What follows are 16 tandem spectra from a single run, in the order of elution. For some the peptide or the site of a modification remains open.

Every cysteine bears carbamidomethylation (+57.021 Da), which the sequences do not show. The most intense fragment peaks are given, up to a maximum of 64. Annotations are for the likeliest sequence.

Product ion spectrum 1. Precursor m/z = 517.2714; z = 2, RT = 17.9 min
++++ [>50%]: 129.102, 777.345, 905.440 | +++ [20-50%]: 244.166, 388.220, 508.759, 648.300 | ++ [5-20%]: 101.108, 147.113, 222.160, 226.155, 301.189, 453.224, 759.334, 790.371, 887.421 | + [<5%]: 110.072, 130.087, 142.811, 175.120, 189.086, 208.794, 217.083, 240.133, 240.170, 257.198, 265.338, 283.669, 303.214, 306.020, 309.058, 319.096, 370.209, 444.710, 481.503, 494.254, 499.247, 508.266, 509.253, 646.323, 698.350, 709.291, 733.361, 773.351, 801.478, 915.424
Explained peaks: y1 +K at 147.113, y2 +P at 244.166, y3 +G at 301.189, y4 +S at 388.220, y6 +ME at 648.300, y7 +E at 777.345, y8 +K at 905.440, y8^2 at 453.224, b2 +KK at 257.198, b5 +EME at 646.323, b6 +S at 733.361, b7 +G at 790.371, y1-H2O at 129.102, y1-NH3 at 130.087, y2-H2O at 226.155, y4-H2O at 370.209, y5-H2O at 499.247, y7-H2O at 759.334, y8-NH3^2 at 444.710, b2-NH3 at 240.170, b7-NH3 at 773.351, a1 at 101.108, prec-H2O^2 at 508.266, prec-NH3^2 at 508.759, int ES-CO at 189.086, int ES at 217.083
Putative peptide: KKEMESGPK
Assignment confidence: high
Competing matches: none close

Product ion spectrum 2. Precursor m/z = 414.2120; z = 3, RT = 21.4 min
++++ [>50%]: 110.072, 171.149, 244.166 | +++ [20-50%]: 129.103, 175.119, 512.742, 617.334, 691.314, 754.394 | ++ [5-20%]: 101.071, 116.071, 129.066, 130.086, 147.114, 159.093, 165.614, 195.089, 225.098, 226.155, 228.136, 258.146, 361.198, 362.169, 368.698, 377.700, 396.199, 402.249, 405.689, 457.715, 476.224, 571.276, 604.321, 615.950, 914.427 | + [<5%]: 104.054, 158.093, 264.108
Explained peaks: y1 +R at 175.119, y4 +GGL at 402.249, y6 +SQ at 617.334, y7 +H at 754.394, y7^2 at 377.700, y8 +C at 914.427, y8^2 at 457.715, y10^2 +VQ at 571.276, y1-NH3 at 158.093, y7-H2O^2 at 368.698, y9-H2O^2 at 512.742, a2 at 171.149, int HS at 225.098, int VQ at 228.136, Q immonium at 101.071, H immonium at 110.072
Putative peptide: VVQCHSQGGLR
Assignment confidence: high
Competing matches: none close

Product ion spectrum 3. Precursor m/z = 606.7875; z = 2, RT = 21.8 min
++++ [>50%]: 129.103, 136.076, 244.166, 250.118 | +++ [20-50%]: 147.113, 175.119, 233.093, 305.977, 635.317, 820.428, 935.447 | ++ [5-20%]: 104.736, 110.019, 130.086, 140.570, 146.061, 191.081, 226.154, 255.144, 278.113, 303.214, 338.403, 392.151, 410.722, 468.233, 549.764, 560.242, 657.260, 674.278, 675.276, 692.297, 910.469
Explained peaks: y1 +K at 147.113, y2 +P at 244.166, y5 +NNY at 635.317, y7 +GK at 820.428, y7^2 at 410.722, y8 +D at 935.447, y8^2 at 468.233, y9^2 +Y at 549.764, b2 +NY at 278.113, b6 at 692.297, y1-H2O at 129.103, y1-NH3 at 130.086, y2-H2O at 226.154, b5-H2O at 560.242, b6-H2O at 674.278, b6-NH3 at 675.276, a2 at 250.118, Y immonium at 136.076
Putative peptide: NYDGKNNYPK
Assignment confidence: high
Competing matches: none close

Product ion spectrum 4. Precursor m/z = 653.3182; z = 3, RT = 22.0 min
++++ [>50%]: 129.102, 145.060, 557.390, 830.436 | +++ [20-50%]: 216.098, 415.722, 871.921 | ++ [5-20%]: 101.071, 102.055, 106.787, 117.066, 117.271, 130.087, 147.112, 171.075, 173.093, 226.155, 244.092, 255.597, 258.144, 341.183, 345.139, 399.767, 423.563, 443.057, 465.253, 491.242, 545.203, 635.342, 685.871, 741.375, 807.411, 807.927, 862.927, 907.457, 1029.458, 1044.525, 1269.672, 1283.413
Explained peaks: y1 +K at 147.112, y5 at 491.242, y8 +PNK at 830.436, y8^2 at 415.722, y9^2 +V at 465.253, y10 +D at 1044.525, y12 +PK at 1269.672, y12^2 at 635.342, y13^2 +T at 685.871, y15^2 +DQ at 807.411, y16^2 +E at 871.921, y17^2 +A at 907.457, b2 +SG at 145.060, b3 +A at 216.098, b4 +E at 345.139, b10 at 1029.458, y1-H2O at 129.102, y1-NH3 at 130.087, y2-H2O at 258.144, y14-NH3^2 at 741.375, y16-H2O^2 at 862.927, a2 at 117.066, int PK at 226.155, int DQ at 244.092, int PKD at 341.183, Q immonium at 101.071, E immonium at 102.055
Putative peptide: SGAEDQTPKDVPNKSGAEK
Assignment confidence: high
Competing matches: none close

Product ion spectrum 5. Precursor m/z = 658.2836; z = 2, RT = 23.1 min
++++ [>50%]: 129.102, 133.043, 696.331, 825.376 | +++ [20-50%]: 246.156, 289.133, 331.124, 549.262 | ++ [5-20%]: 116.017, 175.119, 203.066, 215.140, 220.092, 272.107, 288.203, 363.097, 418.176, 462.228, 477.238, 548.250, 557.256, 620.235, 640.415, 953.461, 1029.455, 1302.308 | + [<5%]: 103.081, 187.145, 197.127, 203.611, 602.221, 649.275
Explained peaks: y1 +R at 175.119, y2 +A at 246.156, y4 +SE at 462.228, y5 +S at 549.262, y6 +F at 696.331, y7 +E at 825.376, y8 +K at 953.461, y8^2 at 477.238, y9^2 +C at 557.256, b2 +SD at 203.066, b3 +C at 363.097, b5 +KE at 620.235, y9-H2O^2 at 548.250, b5-H2O at 602.221, prec-H2O^2 at 649.275, int CK at 289.133, int CKE at 418.176, C(cam) immonium at 133.043
Putative peptide: SDCKEFSSEAR
Assignment confidence: high
Competing matches: none close

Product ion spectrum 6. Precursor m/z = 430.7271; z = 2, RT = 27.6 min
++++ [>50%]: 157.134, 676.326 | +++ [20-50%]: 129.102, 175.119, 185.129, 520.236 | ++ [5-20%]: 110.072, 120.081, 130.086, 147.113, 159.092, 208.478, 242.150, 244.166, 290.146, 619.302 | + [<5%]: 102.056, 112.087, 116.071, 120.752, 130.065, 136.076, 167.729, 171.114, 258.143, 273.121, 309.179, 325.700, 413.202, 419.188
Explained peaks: y1 +R at 175.119, y2 +D at 290.146, y3 +E at 419.188, y4 +T at 520.236, y5 +V at 619.302, y6 +G at 676.326, b2 +AL at 185.129, b3 +G at 242.150, y2-NH3 at 273.121, a2 at 157.134, int LG at 171.114, int GVT at 258.143, E immonium at 102.056, R-NH3 immonium at 112.087
Putative peptide: ALGVTEDR
Assignment confidence: high
Competing matches: none close

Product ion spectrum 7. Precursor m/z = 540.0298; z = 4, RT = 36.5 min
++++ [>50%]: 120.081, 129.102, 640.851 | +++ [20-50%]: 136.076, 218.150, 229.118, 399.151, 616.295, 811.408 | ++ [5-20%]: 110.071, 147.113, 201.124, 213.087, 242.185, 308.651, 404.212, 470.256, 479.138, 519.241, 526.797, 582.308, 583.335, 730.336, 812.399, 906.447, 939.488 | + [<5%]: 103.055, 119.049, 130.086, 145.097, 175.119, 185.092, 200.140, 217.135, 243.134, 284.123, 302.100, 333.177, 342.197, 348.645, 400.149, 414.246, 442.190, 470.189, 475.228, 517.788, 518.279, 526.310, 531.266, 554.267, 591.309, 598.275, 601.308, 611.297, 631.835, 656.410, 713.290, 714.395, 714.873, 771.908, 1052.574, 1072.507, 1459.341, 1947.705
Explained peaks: y1 +K at 147.113, y2 +A at 218.150, y3 +D at 333.177, y4 +A at 404.212, y5 +D at 519.241, y6 +P at 616.295, y6^2 at 308.651, y7 +N at 730.336, b2 +VE at 229.118, b11^2 at 583.335, b12^2 +D at 640.851, y1-H2O at 129.102, y1-NH3 at 130.086, y2-H2O at 200.140, a2 at 201.124, int PD-CO at 185.092, int PD at 213.087, int LK at 242.185, int EL at 243.134, int PDA at 284.123, int DAD at 302.100, int PDAD at 399.151, int GTVR at 414.246, int PDADA at 470.189, F immonium at 120.081
Putative peptide: VELKGTVRPANDFNPDADAK
Assignment confidence: high
Competing matches: none close

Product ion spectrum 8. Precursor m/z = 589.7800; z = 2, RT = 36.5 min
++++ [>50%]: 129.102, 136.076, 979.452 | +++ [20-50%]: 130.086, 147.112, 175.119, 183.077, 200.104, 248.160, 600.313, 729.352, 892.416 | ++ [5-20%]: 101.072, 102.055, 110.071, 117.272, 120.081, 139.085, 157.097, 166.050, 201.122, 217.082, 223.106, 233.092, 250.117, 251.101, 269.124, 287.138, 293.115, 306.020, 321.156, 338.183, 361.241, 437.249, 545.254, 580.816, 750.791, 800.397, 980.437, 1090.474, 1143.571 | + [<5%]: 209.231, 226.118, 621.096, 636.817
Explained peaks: y1 +R at 175.119, y2 +Y at 338.183, y3 +V at 437.249, y4 +Y at 600.313, y5 +E at 729.352, y6 +Y at 892.416, y7 +S at 979.452, b2 +AQ at 200.104, b3 +S at 287.138, y2-NH3 at 321.156, y8-NH3 at 1090.474, y8-H2O^2 at 545.254, b2-NH3 at 183.077, b3-H2O at 269.124, int SY-CO at 223.106, int SY-H2O at 233.092, int SY at 251.101, int YE at 293.115, Q immonium at 101.072, E immonium at 102.055, Y immonium at 136.076
Putative peptide: AQSYEYVYR
Assignment confidence: high
Competing matches: none close

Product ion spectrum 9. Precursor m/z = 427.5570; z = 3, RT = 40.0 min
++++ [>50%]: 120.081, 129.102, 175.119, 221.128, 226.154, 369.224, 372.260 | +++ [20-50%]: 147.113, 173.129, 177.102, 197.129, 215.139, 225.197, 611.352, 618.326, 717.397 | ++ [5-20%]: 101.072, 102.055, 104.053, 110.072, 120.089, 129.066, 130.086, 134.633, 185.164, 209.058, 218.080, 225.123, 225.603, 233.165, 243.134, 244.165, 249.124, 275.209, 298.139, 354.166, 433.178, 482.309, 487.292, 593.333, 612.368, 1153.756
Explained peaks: y1 +K at 147.113, y2 +K at 275.209, y3 +P at 372.260, y4 +D at 487.292, y5 +M at 618.326, y6 +V at 717.397, b2 +TF at 249.124, y1-H2O at 129.102, y1-NH3 at 130.086, b4-H2O at 433.178, a2 at 221.128, int PK at 226.154, M immonium at 104.053, F immonium at 120.081
Putative peptide: TFDSIVMDPKK
Assignment confidence: high
Competing matches: none close

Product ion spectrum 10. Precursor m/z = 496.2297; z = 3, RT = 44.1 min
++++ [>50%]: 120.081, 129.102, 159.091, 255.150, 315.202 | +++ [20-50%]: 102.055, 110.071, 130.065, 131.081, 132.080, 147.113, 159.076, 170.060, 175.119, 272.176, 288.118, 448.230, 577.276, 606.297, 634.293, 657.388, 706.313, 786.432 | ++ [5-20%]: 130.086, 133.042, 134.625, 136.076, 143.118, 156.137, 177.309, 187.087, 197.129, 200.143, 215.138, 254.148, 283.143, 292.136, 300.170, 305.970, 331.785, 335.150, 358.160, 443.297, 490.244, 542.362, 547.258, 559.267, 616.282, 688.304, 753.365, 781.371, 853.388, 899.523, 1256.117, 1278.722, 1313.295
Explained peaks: y1 +R at 175.119, y2 +C at 335.150, y3 +L at 448.230, y4 +E at 577.276, y5 +E at 706.313, y6 +F at 853.388, b4 at 490.244, b5 +G at 547.258, b6 +S at 634.293, b7 +F at 781.371, y4-H2O at 559.267, y5-H2O at 688.304, b6-H2O at 616.282, a6 at 606.297, a7 at 753.365, E immonium at 102.055, F immonium at 120.081, C(cam) immonium at 133.042
Putative peptide: RGFEGSFEELCR
Assignment confidence: high
Competing matches: none close

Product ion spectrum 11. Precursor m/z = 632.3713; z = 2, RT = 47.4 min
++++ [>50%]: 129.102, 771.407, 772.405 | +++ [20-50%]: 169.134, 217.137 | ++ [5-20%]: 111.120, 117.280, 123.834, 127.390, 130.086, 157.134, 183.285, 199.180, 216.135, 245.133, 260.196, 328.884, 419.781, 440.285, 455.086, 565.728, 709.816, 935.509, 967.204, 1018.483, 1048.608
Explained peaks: y2 +IK at 260.196, y8 at 935.509, y9 +I at 1048.608, b2 +SK at 216.135, y1-H2O at 129.102, y1-NH3 at 130.086
Putative peptide: SKISVNDFIIK
Assignment confidence: medium
Competing matches: none close

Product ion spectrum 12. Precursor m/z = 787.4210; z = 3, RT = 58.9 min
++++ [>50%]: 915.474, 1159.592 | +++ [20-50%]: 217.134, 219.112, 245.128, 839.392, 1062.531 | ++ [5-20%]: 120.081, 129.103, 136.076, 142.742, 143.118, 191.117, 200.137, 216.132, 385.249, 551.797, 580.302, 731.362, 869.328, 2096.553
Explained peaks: y3 +PIR at 385.249, y7 at 915.474, y8 +F at 1062.531, y9 +P at 1159.592, y9^2 at 580.302, b2 +AF at 219.112, b10^2 at 551.797, a2 at 191.117, int PF-CO at 217.134, int PF at 245.128, F immonium at 120.081
Putative peptide: AFVEAQNKITVPFLEQCPIR
Assignment confidence: fairly high
Competing matches: none close

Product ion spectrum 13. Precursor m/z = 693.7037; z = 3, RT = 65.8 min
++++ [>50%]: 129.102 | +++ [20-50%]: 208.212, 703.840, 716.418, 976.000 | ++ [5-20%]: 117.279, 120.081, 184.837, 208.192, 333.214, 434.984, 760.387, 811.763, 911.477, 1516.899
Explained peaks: y3 +SVK at 333.214, y13^2 at 716.418, y17^2 at 911.477, y18^2 +E at 976.000, b13^2 at 703.840, b14^2 +I at 760.387, y1-H2O at 129.102, F immonium at 120.081
Putative peptide: KEMSGDVRDAFVAIVQSVK
Assignment confidence: fairly high
Competing matches: none close

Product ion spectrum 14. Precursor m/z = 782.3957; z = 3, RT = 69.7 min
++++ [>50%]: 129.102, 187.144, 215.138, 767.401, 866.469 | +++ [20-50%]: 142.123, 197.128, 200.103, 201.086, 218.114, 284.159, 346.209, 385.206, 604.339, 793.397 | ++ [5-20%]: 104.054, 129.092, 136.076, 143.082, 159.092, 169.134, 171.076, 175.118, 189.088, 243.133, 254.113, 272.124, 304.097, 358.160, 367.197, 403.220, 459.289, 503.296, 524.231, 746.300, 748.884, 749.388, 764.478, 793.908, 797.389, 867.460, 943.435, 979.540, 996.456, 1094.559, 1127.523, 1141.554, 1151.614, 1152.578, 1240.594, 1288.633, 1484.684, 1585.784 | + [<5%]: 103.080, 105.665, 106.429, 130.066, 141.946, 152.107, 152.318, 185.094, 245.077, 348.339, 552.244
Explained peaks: y2 +QA at 218.114, y3 +K at 346.209, y4 +L at 459.289, y10 at 1141.554, y11 +F at 1288.633, y14 +PSI at 1585.784, y14^2 at 793.397, b2 +IT at 215.138, b4 +ST at 403.220, b14^2 at 749.388, y2-H2O at 200.103, y2-NH3 at 201.086, b2-H2O at 197.128, b3-H2O at 284.159, b4-H2O at 385.206, a2 at 187.144, int TS-H2O at 171.076, int PS at 185.094, int TS at 189.088, int IE at 243.133, int ED at 245.077, int IED at 358.160, M immonium at 104.054
Putative peptide: ITSTIEDPSIFGHVEEMLKQA
Assignment confidence: fairly high
Competing matches: none close

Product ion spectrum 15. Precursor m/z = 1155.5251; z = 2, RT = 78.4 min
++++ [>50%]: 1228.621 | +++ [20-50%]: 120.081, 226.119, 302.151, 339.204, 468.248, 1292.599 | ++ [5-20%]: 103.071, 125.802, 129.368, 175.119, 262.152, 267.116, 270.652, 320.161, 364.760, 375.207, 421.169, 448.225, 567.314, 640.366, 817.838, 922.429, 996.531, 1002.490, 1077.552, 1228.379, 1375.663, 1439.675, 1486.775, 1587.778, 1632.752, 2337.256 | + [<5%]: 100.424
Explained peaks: y1 +R at 175.119, y2 +S at 262.152, y3 +W at 448.225, y10 at 1292.599, y11 +F at 1439.675, b3 +ATF at 320.161, y10-CH4SO at 1228.621, b3-H2O at 302.151, int YEQ at 421.169, F immonium at 120.081
Putative peptide: ATFMYEQFPELM[Oxidation]NMLWSR
Assignment confidence: low
Competing matches: ATFMYEQFPELMNM[Oxidation]LWSR - very low
The peaks do not settle the modification site.

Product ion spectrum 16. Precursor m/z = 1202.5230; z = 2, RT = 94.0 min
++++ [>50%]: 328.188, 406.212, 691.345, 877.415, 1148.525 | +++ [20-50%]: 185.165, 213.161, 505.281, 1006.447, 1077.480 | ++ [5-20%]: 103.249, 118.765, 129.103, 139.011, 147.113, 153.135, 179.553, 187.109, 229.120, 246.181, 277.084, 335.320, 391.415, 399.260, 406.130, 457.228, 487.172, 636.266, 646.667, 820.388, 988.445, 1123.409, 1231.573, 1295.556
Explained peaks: y1 +K at 147.113, y2 +V at 246.181, y3 +C at 406.212, y4 +V at 505.281, y6 +GE at 691.345, y7 +E at 820.388, y8 +G at 877.415, y9 +E at 1006.447, y10 +A at 1077.480, y11 +A at 1148.525, y12 +M[Oxidation] at 1295.556, b2 +LV at 213.161, b3 +D at 328.188, y1-H2O at 129.103, y9-H2O at 988.445, a2 at 185.165, int VE at 229.120, int EM[Oxidation] at 277.084, int EEM[Oxidation] at 406.130
Putative peptide: LVDVEEM[Oxidation]NYM[Oxidation]AAEGEGEVCVK
Assignment confidence: high
Competing matches: none close

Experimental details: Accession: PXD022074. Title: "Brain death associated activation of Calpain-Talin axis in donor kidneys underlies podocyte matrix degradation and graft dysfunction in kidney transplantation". In terms of species, the sample is from Homo sapiens. Sample conditions: run type: fraction series; material: kidney cortex biopsy, pooled; fraction: gel slice 10. Proteins were cut into peptides with trypsin. These spectra were measured on Q Exactive HF.